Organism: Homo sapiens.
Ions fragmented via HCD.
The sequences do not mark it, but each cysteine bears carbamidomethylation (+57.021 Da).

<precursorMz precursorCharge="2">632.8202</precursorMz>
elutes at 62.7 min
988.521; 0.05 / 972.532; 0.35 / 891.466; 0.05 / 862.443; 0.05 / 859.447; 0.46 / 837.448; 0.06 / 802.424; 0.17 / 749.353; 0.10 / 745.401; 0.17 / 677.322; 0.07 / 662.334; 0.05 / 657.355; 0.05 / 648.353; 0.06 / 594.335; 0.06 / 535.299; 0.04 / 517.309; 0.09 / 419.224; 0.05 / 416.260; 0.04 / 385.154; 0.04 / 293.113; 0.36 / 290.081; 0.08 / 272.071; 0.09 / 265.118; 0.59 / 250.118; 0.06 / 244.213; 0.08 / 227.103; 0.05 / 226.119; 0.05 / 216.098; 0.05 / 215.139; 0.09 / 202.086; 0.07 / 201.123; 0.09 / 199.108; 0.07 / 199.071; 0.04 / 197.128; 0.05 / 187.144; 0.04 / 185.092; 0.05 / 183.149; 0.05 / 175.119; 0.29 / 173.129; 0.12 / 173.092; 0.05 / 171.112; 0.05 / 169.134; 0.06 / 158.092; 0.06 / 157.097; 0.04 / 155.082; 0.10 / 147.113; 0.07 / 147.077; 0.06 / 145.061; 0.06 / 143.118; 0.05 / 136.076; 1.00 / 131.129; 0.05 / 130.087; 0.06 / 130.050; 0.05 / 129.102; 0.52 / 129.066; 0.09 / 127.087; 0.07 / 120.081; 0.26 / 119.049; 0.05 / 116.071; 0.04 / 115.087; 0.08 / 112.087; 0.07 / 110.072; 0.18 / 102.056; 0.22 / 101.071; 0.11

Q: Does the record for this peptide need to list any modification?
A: No reportable modification.

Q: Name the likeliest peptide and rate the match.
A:
- YELGGPMTLQR (confidence 99%)

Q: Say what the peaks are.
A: 175.119 y(1); 416.260 y(3); 517.309 y(4); 648.353 y(5); 745.401 y(6); 802.424 y(7); 859.447 y(8); 972.532 y(9); 293.113 b(2); 158.092 y(1)-NH3; 265.118 a(2); 127.087 internal GP-CO; 143.118 internal LG-CO; 155.082 internal GP; 171.112 internal LG; 187.144 internal TL-CO; 197.128 internal TL-H2O; 215.139 internal TL; 101.071 Imm-Q; 102.056 Imm-E; 112.087 Imm-R-NH3; 136.076 Imm-Y

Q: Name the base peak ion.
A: mz=136.076; ion=Imm-Y; description=the immonium ion of tyrosine